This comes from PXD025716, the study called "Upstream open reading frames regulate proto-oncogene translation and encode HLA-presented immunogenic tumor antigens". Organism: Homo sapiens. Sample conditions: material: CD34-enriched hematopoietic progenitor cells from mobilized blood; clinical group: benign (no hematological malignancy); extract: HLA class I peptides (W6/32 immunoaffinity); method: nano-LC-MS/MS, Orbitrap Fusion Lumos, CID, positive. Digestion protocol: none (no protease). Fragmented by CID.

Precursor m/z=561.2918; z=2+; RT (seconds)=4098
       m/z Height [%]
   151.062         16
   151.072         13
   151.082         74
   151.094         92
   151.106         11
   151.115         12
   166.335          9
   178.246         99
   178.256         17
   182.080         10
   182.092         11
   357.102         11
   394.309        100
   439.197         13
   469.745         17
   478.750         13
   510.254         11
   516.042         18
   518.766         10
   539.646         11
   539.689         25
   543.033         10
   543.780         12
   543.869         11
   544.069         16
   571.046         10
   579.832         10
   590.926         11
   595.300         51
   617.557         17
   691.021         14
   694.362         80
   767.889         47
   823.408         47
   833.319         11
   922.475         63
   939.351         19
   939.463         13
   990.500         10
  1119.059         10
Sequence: QAVEVRWSF [confident]
Modified residues: none | Elemental formula: C52H76N14O14 | Calculated mass: 1120.5665 Da | Explained intensity: 30% | Protein: Mediator of RNA polymerase II transcription subunit 12 (MED12, Q93074) | Organism: Homo sapiens | Residues the ladder does not order: Q1-A2, W7-S8
Ions assigned: 182.092 is b2-H2O | 439.197 is y3 | 469.745 is b8-H2O^2 | 478.750 is b8^2 | 510.254 is b5-NH3 | 595.300 is y4 | 694.362 is y5 | 823.408 is y6 | 922.475 is y7 | 939.463 is b8-NH3